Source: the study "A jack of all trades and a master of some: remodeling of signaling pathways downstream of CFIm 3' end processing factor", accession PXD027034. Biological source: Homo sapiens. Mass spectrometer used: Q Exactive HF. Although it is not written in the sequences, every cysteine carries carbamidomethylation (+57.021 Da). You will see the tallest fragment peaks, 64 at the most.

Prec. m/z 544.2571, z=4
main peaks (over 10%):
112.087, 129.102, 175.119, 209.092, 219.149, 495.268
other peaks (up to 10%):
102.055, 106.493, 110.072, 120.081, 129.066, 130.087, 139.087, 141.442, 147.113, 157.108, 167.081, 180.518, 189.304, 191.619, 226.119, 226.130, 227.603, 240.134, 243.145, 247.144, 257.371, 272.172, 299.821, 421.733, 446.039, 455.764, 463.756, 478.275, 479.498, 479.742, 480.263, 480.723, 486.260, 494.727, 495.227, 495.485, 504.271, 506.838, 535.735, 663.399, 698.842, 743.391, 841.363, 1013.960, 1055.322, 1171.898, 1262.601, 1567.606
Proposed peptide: no confident match
Neutral mass: 2172.999 Da